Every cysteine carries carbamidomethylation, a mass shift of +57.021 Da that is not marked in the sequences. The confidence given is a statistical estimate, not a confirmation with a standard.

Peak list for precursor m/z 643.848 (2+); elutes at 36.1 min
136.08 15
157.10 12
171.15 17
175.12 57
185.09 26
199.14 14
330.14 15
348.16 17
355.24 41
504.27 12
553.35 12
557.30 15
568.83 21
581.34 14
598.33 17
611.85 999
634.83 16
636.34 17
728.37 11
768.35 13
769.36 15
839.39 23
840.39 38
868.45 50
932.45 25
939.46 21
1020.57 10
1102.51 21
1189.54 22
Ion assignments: 171.15 = a2; 175.12 = y1; 199.14 = b2; 355.24 = b3; 553.35 = a5; 581.34 = b5; 611.85 = precursor-CH4SO^2; 634.83 = precursor-H2O^2; 728.37 = b6; 868.45 = y8-CH4SO; 932.45 = y8
Rank 1: VVRPEM[Oxidation]PSSLR (fairly high)
Elemental formula: C54H95N17O17S | Theoretical neutral mass: 1285.6813 Da | Bonds covered: 5 of 10 | Neutral mass: 1285.681 Da | Termini: one end was not made by the enzyme | Order not shown by the fragments: P4-E5, P7-L10

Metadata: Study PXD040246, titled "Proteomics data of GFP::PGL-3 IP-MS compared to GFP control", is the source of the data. The specimen is from Caenorhabditis elegans. Sample details: material: embryos; treatment: heat stress (26 °C); extract: GFP-Trap immunoprecipitation. Proteins were proteolysed with trypsin. Which instrument and fragmentation? Orbitrap Exploris 480 and HCD.